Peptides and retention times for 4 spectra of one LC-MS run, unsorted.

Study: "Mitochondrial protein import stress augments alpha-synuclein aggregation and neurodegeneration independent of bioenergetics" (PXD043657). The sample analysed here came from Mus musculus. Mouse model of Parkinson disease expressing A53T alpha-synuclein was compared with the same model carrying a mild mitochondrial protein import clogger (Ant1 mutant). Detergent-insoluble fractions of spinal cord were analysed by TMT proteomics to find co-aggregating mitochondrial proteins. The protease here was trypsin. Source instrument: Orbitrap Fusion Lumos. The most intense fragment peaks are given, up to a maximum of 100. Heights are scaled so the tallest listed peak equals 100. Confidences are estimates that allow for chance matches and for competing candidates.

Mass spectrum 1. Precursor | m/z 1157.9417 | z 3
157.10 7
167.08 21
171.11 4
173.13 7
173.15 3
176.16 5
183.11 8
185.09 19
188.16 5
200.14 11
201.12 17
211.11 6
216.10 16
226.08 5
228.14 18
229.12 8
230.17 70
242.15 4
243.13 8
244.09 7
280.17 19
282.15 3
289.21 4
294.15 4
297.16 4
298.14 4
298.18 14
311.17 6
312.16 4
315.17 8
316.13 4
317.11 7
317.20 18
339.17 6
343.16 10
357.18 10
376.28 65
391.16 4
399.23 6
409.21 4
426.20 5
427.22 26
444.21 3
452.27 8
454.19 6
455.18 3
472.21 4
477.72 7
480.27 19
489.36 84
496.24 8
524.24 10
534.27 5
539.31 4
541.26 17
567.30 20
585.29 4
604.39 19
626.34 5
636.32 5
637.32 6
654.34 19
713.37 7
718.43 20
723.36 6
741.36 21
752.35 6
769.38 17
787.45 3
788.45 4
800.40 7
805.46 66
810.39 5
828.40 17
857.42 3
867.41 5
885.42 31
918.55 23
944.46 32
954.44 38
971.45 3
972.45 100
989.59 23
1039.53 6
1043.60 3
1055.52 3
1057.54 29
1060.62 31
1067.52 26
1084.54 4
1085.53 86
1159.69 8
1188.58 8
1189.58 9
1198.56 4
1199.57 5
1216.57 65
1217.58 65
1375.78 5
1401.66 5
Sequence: [TMT6plex]-SYSSSSGSLMPSLENLDLSQVAAISNDLK[TMT6plex] (confident)
Fragment matches: int(PS-CO) = 157.10, int(PS-H2O) = 167.08, int(VA) = 171.11, int(SL-CO) = 173.13, int(SL-H2O) = 183.11, int(PS) = 185.09, int(NL-CO) = 200.14, int(SL) = 201.12, int(SQ) = 216.10, int(EN-H2O) = 226.08, int(NL) = 228.14, int(LD) = 229.12, intact tag = 230.17, int(VAA) = 242.15, int(LE) = 243.13, int(EN) = 244.09, int(PSL-H2O) = 280.17, a1+ = 289.21, int(SQV-H2O) = 297.16, int(PSL) = 298.18, int(SQV) = 315.17, int(MPS) = 316.13, int(SND) = 317.11, b1+ = 317.20, int(LEN-H2O) = 339.17, int(NLD) = 343.16, int(LEN) = 357.18, y1+ = 376.28, int(PSLE) = 427.22, int(SLEN) = 444.21, a2+ = 452.27, int(ENLD) = 472.21, b2+ = 480.27, y2+ = 489.36, a3+ = 539.31, int(PSLEN) = 541.26, b3+ = 567.30, y3+ = 604.39, b4-H2O+ = 636.32, b4+ = 654.34, a5+ = 713.37, y4+ = 718.43, b5-H2O+ = 723.36, b5+ = 741.36, y5-H2O+ = 787.45, a6+ = 800.40, y5+ = 805.46, b6-H2O+ = 810.39, b6+ = 828.40, a7+ = 857.42, b7-H2O+ = 867.41, b7+ = 885.42, y6+ = 918.55, a8+ = 944.46, b8-H2O+ = 954.44, b8+ = 972.45, y7+ = 989.59, y8-NH3+ = 1043.60, a9+ = 1057.54, y8+ = 1060.62, b9-H2O+ = 1067.52, b9+ = 1085.53, y9+ = 1159.69, a10+ = 1188.58, a10+ iso1 = 1189.58, b10-H2O+ = 1198.56, b10-H2O+ iso1 = 1199.57, b10+ = 1216.57, b10+ iso1 = 1217.58
Eluted at 128.7 min

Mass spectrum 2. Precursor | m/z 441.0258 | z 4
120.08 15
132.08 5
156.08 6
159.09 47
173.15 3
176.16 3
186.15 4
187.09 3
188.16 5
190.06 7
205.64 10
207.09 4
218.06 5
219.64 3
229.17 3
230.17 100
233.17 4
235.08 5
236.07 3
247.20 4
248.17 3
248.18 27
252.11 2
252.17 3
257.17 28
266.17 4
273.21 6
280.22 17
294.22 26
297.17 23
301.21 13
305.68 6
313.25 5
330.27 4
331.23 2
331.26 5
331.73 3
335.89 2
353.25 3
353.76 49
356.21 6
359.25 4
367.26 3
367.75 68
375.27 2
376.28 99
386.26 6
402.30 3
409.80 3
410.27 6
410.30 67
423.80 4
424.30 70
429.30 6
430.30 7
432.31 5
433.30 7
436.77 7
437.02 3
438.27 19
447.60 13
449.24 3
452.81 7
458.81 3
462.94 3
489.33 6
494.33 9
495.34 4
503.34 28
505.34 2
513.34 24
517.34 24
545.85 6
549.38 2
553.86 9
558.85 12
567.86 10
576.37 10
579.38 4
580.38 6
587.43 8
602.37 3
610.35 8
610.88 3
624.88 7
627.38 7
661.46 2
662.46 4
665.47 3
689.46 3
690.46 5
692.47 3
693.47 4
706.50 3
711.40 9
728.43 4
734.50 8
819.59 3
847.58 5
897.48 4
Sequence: [TMT6plex]-K[TMT6plex]FIWTNHK[TMT6plex] (confident)
Fragment matches: Imm-F = 120.08, Imm-W = 159.09, intact tag = 230.17, int(NH) = 252.11, y2++ = 257.17, b1++ = 294.22, y3-NH3++ = 305.68, y4-NH3++ = 356.21, y1-NH3+ = 359.25, b2++ = 367.75, y1+ = 376.28, b3++ = 424.30, precursor-NH3++++ = 436.77, precursor-NH3++++ iso1 = 437.02, y5-NH3++ = 449.24, y2+ = 513.34, b4++ = 517.34, b5-H2O++ = 558.85, b5++ = 567.86, b1+ = 587.43, y3-NH3+ = 610.35, b6++ = 624.88, y3+ = 627.38, a2+ = 706.50, y4-NH3+ = 711.40, y4+ = 728.43, b2+ = 734.50, a3+ = 819.59, b3+ = 847.58, y5-NH3+ = 897.48
Eluted at 67.6 min

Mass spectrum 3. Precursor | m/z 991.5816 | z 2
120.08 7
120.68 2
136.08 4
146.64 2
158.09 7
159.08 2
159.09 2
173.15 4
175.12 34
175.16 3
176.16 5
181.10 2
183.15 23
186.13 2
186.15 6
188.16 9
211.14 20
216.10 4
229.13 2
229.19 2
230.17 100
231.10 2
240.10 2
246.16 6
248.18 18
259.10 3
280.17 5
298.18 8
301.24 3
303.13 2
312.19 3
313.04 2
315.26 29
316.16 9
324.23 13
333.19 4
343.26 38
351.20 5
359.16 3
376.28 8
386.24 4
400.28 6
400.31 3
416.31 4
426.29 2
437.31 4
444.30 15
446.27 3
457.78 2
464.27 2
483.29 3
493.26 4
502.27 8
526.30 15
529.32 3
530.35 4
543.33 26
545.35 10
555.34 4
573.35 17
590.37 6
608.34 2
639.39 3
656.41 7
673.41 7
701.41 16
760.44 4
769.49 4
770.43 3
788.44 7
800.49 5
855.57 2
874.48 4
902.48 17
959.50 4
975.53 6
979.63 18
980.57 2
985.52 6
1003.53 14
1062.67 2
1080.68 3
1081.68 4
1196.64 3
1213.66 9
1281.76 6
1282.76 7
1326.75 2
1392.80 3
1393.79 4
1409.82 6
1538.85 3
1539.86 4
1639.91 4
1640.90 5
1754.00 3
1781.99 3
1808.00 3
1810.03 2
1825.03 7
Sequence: [TMT6plex]-LTEQSNTPLLLPLSAR (confident)
Fragment matches: y1-NH3+ = 158.09, int(SA) = 159.08, y1+ = 175.12, int(PL-CO) = 183.15, int(PL) = 211.14, int(QS) = 216.10, y2-NH3+ = 229.13, intact tag = 230.17, int(TE) = 231.10, y2+ = 246.16, int(PLS-H2O) = 280.17, int(PLS) = 298.18, int(SNT) = 303.13, int(TPL) = 312.19, a1+ = 315.26, y3-NH3+ = 316.16, int(PLL) = 324.23, y3+ = 333.19, b1+ = 343.26, int(TEQ) = 359.16, a2+ = 416.31, b2-H2O+ = 426.29, int(PLLL) = 437.31, b2+ = 444.30, y4+ = 446.27, y5-NH3+ = 526.30, y5+ = 543.33, a3+ = 545.35, b3-H2O+ = 555.34, b3+ = 573.35, y6-NH3+ = 639.39, y6+ = 656.41, a4+ = 673.41, b4+ = 701.41, a5+ = 760.44, y7+ = 769.49, b5-H2O+ = 770.43, b5+ = 788.44, a6+ = 874.48, b6+ = 902.48, a7+ = 975.53, y9+ = 979.63, b7-H2O+ = 985.52, b7+ = 1003.53, y10-H2O+ = 1062.67, y10+ = 1080.68, b9-NH3+ = 1196.64, b9+ = 1213.66, y12+ = 1281.76, y12+ iso1 = 1282.76, b10+ = 1326.75, y13-NH3+ = 1392.80, y13-NH3+ iso1 = 1393.79, y13+ = 1409.82, y14+ = 1538.85, y14+ iso1 = 1539.86, y15+ = 1639.91, y15+ iso1 = 1640.90
Eluted at 103.5 min

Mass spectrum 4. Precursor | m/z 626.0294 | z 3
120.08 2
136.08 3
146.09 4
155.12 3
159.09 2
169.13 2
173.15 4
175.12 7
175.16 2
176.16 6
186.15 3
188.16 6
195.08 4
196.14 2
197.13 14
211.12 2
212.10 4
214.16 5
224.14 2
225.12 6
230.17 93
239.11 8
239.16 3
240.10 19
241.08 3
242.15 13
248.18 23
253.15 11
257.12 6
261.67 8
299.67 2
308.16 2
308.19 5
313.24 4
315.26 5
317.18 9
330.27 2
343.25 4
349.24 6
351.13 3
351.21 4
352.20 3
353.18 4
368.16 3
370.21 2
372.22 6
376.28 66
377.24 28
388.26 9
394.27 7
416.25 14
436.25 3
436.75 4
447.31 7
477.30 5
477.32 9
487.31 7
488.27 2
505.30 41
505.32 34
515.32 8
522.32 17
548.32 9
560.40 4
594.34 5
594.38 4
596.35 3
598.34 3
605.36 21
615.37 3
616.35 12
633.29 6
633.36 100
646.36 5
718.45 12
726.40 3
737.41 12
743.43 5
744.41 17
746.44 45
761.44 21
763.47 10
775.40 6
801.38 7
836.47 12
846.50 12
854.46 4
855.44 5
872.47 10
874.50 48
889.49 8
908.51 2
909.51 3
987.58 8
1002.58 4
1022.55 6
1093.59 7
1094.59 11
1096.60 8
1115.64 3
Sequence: [TMT6plex]-FQQLQLQQQEK[TMT6plex] (confident)
Fragment matches: Imm-F = 120.08, int(QL-CO) = 214.16, intact tag = 230.17, int(QL) = 242.15, int(QQ) = 257.12, y3-H2O++ = 308.19, a1+ = 349.24, int(QQL) = 370.21, y4-H2O++ = 372.22, y1+ = 376.28, b1+ = 377.24, y5-H2O++ = 436.25, y5-H2O++ iso1 = 436.75, a2+ = 477.30, y2-H2O+ = 487.31, b2-NH3+ = 488.27, b2+ = 505.30, y2+ = 505.32, a3+ = 605.36, y3-H2O+ = 615.37, y3-NH3+ = 616.35, b3+ = 633.36, a4+ = 718.45, y4-H2O+ = 743.43, y4-NH3+ = 744.41, b4+ = 746.44, y4+ = 761.44, a5+ = 846.50, y5-NH3+ = 872.47, b5+ = 874.50, y5+ = 889.49, b6+ = 987.58, y6+ = 1002.58, b7+ = 1115.64
Eluted at 86.0 min